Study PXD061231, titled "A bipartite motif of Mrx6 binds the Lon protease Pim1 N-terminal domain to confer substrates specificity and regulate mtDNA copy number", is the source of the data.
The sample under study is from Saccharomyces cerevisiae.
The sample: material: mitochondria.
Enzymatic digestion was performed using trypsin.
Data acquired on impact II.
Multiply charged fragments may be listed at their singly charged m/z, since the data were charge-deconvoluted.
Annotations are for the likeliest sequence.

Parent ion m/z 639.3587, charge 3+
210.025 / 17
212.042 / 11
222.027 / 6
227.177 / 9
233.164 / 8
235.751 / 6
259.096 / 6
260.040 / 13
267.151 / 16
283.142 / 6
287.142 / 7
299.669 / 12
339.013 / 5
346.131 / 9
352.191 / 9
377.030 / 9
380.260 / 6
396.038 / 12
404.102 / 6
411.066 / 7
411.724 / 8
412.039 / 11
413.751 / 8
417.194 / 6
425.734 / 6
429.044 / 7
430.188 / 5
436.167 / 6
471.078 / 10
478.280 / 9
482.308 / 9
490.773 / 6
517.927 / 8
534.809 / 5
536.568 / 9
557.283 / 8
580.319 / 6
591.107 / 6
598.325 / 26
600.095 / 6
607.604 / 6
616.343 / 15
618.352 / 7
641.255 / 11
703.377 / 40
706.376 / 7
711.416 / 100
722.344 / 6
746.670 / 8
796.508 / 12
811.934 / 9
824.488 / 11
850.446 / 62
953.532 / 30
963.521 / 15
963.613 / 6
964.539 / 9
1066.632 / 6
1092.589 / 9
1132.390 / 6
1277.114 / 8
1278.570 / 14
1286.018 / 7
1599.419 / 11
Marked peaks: b6 at 711.416, y7 at 850.446, y6 at 703.377, b8 at 953.532, b5 at 598.325, y8 at 963.521, y5 at 616.343, b5^2 at 299.669, b7 at 824.488, y6^2 at 352.191, y9 at 1092.589, y7^2 at 425.734, b9 at 1066.632, b5-H2O at 580.319
Likeliest peptide: ERAIQLLELFSPC(cam)LVK
Confidence in the match: 90%
Modifications: carbamidomethylation on C13
Monoisotopic mass: 1915.0601 Da
Precursor error: -3.0 ppm
Cleavages seen: 7 of 15
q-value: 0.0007
Protein match: Protein MNE1 (MNE1, P24720)
Measured neutral mass: 1915.054 Da
Residues the ladder does not order: E1-Q5, P12-K16